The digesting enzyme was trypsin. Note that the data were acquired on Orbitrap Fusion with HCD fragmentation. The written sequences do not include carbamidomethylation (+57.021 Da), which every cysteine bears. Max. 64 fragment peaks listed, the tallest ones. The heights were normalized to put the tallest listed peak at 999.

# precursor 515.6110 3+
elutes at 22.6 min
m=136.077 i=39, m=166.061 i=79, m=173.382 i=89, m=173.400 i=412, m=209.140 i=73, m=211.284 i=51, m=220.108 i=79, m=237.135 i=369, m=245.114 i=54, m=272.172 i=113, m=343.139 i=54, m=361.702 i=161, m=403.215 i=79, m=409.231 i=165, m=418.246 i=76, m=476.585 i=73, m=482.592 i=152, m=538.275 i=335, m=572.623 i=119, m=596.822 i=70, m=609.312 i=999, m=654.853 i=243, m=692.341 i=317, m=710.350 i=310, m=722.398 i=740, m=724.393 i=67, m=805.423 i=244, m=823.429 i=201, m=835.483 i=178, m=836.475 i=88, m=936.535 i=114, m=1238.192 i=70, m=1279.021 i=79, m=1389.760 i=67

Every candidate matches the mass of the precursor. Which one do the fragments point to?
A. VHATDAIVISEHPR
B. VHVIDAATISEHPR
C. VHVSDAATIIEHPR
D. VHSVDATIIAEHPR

It is D, VHSVDATIIAEHPR.

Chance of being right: 99%
Annotation:
mz,ion
272.17,y2
409.23,y3
538.28,y4
609.31,y5
722.40,y6
361.70,y6++
835.48,y7
418.25,y7++
936.54,y8
654.85,y12++
482.59,y13+++
237.14,b2
710.35,b7
823.43,b8
692.34,b7-H2O
805.42,b8-H2O
403.22,b8-H2O++
209.14,a2